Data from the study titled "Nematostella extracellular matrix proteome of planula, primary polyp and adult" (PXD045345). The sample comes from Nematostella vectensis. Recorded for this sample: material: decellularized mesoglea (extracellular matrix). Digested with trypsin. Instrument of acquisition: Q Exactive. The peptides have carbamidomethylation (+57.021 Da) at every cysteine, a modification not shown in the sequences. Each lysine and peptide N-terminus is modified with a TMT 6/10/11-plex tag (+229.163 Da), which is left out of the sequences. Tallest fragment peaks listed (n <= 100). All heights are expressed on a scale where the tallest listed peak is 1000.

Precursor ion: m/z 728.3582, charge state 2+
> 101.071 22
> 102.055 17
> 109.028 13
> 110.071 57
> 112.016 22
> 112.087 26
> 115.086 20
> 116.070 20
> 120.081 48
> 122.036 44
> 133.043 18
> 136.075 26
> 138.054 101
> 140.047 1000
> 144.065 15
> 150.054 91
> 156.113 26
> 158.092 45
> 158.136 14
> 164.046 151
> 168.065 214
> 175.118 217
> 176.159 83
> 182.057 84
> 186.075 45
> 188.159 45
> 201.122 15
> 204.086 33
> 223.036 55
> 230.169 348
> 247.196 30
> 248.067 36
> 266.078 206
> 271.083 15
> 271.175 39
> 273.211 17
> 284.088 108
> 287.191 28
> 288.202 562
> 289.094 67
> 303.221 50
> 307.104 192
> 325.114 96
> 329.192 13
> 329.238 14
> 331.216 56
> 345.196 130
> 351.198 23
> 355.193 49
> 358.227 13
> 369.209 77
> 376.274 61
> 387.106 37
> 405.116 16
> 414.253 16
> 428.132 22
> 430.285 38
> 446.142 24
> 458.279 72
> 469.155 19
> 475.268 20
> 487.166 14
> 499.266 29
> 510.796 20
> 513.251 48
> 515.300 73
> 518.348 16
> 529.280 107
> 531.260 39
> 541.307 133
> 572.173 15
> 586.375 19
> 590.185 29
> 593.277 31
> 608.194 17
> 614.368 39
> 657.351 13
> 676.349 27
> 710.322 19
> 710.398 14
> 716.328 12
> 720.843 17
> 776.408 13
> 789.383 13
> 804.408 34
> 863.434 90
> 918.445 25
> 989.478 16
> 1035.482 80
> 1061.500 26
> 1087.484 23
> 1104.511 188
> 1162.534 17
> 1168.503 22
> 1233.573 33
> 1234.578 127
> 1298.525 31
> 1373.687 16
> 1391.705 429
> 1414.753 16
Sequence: TM[Oxidation]DFQNADLR
Probability: 90%
Lower-ranked matches: none close
Chemical formula: C58[13C]4H99N16[15N]O21S | Backbone bonds with an ion: 4 of 9 | Protein: Peptidase metallopeptidase domain-containing protein (NEMVEDRAFT_v1g61733, A7RUF6) | Location: 112-121 | Precursor neutral mass: 1454.702 Da | Order not fixed by the main ion series: M2-D3, F4-D8
Peak assignments:
ion	m/z
immonium Q	101.071
immonium R-17	112.087
immonium F	120.081
y1-17	158.092
y1	175.118
tag ion	230.169
y2-17	271.175
y2	288.202
a1	303.221
b1	331.216
b2-64	414.253
b3-64	529.280
b3	593.277
b4-64	676.349
b5-64	804.408
y7	863.434
b6-64	918.445
b7-64	989.478
b7-18	1035.482
y9-64	1061.500
b8-64	1104.511
b8	1168.503